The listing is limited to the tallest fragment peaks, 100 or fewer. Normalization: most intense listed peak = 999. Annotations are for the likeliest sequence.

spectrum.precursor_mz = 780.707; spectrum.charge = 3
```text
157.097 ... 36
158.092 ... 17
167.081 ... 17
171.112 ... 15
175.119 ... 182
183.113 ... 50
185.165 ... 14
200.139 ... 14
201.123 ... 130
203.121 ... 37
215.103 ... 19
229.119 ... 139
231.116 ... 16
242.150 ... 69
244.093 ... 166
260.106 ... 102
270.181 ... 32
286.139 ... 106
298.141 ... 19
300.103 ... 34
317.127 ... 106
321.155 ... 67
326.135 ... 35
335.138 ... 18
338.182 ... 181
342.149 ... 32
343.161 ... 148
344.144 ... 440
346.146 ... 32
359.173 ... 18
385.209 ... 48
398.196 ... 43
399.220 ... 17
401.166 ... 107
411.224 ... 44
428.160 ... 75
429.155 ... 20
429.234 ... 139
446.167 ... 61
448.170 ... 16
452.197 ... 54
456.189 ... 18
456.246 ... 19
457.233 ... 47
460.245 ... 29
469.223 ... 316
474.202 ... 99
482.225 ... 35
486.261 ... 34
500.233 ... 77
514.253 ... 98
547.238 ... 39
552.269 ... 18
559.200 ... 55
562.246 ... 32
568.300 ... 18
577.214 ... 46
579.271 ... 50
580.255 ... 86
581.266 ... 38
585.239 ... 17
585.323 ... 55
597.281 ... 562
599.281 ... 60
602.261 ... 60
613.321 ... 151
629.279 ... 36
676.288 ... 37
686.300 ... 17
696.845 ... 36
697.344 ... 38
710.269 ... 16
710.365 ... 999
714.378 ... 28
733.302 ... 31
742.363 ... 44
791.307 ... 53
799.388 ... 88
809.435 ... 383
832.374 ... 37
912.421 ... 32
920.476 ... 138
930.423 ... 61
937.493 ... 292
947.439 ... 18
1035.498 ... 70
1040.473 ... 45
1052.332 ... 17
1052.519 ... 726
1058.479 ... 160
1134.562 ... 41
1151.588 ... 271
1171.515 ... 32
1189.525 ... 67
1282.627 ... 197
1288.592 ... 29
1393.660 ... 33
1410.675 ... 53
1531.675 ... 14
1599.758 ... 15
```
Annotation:
y1 +R 175.12
y2 +Y 338.18
y3 +M 469.22
y4 +Q 597.28
y5 +I 710.37
y6 +V 809.44
y7 +Q 937.49
y8 +D 1052.52
y9 +V 1151.59
y10 +M 1282.63
b2 +LD 229.12
b3 +D 344.14
b4 +I 457.23
b5 +G 514.25
b6 +V 613.32
b7 +E 742.36
b8 +G 799.39
b9 +M 930.42
b10 +Q 1058.48
b11 +M 1189.53
b12 +V 1288.59
b14 +DQ 1531.68
y1-NH3 158.09
y2-NH3 321.16
y3-NH3 452.20
y4-H2O 579.27
y4-NH3 580.26
y8-NH3 1035.50
y9-NH3 1134.56
y11-NH3 1393.66
y11-H2O++ 696.85
b3-H2O 326.14
b9-H2O 912.42
b10-H2O 1040.47
b11-H2O 1171.52
a2 201.12
a4 429.23
a6 585.32
internal-GV 157.10
internal-IG 171.11
internal-MV-CO 203.12
internal-VD 215.10
internal-MV 231.12
internal-IQ 242.15
internal-DQ 244.09
internal-MQ 260.11
internal-IGV 270.18
internal-DIG 286.14
internal-GMQ 317.13
internal-VDQ 343.16
internal-QMV 359.17
internal-DIGV 385.21
internal-DDIG 401.17
internal-EGMQ 446.17
internal-GMQM 448.17
internal-DQVI 456.25
internal-QMVD 474.20
y11-H2O++ iso1 697.34
Matches:
1) LDDIGVEGMQMVDQVIQMYR, very high
Modifications: none; Backbone bonds with an ion: 18 of 19; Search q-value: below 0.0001; Protein: Probable transaldolase (tal, Q6MRM6); Taxon: Bdellovibrio bacteriovorus; Precursor neutral mass: 2339.099 Da; Residues whose order the peaks leave open: L1-D2

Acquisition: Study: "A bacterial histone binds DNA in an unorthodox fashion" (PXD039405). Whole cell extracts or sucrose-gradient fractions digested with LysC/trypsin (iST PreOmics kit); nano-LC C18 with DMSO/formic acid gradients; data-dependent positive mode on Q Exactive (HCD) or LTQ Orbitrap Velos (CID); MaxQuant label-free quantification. Sample conditions: organism: Bdellovibrio bacteriovorus; material: cells; extract: whole cell extract; method: Q Exactive, HCD, 120 min gradient. Peptides were generated by digestion with trypsin. Fragmented using HCD.